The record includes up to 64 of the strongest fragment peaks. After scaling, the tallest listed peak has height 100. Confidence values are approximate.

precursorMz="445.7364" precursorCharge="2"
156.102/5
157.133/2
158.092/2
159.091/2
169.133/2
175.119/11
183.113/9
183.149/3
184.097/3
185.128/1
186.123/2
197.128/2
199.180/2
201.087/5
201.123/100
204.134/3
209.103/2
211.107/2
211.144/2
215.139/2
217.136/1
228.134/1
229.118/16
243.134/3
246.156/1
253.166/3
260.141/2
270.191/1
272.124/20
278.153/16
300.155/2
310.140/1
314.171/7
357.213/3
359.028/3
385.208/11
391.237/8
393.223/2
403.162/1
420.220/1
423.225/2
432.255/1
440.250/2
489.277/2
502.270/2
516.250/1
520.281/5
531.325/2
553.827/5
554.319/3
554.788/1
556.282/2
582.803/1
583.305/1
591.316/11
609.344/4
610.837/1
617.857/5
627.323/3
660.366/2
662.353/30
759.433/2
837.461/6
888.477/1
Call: DLAAELMK (confident, 99%)
PTMs: none
Molecular formula: C38H67N9O13S
Theoretical neutral mass: 889.4579 Da
Share of listed intensity explained: 68%
Bond coverage: 5 of 7
From protein: Chromosome partitioning protein ParA (parA, Q5LWF1)
Observed mass: 889.458 Da
Marked peaks: internal LA-28 (157.13); internal LA (185.13); internal AE (201.09); a2 (201.12); b2-18 (211.11); internal EL-28 (215.14); b2 (229.12); internal EL (243.13); y2-18 (260.14); internal AAE (272.12); y2 (278.15); b3 (300.16); internal AEL (314.17); internal LAAE (385.21); y3 (391.24); y4-18 (502.27); y4 (520.28); y5 (591.32); y6 (662.35)

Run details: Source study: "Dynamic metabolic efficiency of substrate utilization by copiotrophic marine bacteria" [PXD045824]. Species listed for the study: Alteromonas macleodii and Ruegeria pomeroyi DSS-3. Conditions of this sample: strain: DSS-3; material: cells; medium: glucose + acetate. Enzyme: trypsin. Data were collected on Orbitrap Fusion.